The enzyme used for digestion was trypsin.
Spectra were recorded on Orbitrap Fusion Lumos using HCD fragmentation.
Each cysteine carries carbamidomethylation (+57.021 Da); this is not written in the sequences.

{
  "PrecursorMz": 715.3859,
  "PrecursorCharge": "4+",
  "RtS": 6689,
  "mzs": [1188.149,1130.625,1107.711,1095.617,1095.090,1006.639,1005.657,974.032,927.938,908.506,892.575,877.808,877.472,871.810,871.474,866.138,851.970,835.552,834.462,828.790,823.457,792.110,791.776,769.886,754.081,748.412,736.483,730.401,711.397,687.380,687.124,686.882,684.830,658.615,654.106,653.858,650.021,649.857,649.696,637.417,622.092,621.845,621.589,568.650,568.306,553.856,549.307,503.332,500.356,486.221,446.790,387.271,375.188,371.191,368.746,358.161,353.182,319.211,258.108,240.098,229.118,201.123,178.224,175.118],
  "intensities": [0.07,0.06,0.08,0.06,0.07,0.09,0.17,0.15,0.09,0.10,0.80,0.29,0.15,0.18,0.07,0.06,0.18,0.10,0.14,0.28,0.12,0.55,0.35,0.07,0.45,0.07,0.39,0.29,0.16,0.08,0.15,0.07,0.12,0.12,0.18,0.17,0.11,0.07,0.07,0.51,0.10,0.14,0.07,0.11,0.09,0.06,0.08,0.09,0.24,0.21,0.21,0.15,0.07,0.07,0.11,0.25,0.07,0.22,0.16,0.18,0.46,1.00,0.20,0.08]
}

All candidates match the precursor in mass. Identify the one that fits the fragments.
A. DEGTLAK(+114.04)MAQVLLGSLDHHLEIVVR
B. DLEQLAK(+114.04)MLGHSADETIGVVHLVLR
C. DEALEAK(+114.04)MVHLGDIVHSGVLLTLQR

Select B (DLEQLAK(+114.04)MLGHSADETIGVVHLVLR). Compare the matched b and y ions: 2 for A, 30 for B and 1 for C.

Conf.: almost certain
Matched peaks:
175.118 y1
201.123 a2
229.118 b2
240.098 internal EQ-H2O
258.108 internal EQ
319.211 y5^2
353.182 internal LEQ-H2O
358.161 b3
368.746 y6^2
371.191 internal LEQ
387.271 y3
446.790 y8^2
486.221 b4
500.356 y4
503.332 y9^2
549.307 y15^3
553.856 y10^2
568.306 y16^3
637.417 y5
649.696 y18^3
730.401 y19^3
736.483 y6
754.081 y20^3
791.776 y21^3
792.110 y21^3 13C
823.457 y15^2
834.462 y22^3
835.552 y7
851.970 y16^2
877.472 y23^3
877.808 y23^3 13C
892.575 y8
908.506 y17^2
974.032 y18^2
1005.657 y9
1095.090 y19^2
1130.625 y20^2